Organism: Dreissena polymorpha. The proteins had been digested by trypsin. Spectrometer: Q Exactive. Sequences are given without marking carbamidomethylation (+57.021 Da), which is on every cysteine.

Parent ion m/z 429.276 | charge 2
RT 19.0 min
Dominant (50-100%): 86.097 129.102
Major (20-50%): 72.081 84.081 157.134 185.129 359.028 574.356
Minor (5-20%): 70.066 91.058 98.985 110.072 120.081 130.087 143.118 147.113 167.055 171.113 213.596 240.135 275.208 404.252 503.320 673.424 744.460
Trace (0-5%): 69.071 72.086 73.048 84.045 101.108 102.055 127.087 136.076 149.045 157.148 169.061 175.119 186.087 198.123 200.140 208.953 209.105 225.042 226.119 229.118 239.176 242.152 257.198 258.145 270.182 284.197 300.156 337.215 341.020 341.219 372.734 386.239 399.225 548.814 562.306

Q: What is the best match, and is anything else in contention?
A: {"LAVAVEKK": "secure, 99%"}

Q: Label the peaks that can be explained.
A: Imm-V (72.081); Imm-E-H2O (84.045); Imm-K-NH3 (84.081); Imm-L/I (86.097); Imm-K (101.108); Imm-E (102.055); y1-H2O (129.102); y1-NH3 (130.087); AV-CO internal (143.118); y1 (147.113); a2 (157.134); AV internal (171.113); b2 (185.129); VE internal (229.118); EK-H2O internal (240.135); AVA internal (242.152); y2-H2O (257.198); EK internal (258.145); VAV internal (270.182); y2 (275.208); b3 (284.197); AVE internal (300.156); y6++ (337.215); AVAV internal (341.219); y7++ (372.734); y3-H2O (386.239); VAVE internal (399.225); y3 (404.252); y4 (503.320); y5 (574.356); y6 (673.424); y7 (744.460)

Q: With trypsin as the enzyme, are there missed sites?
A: The missed-cleavage count is 1, with no cut after K7.

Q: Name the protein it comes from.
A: Superoxide dismutase (DPMN_013072, A0A9D4N6P8), residues 69 to 76.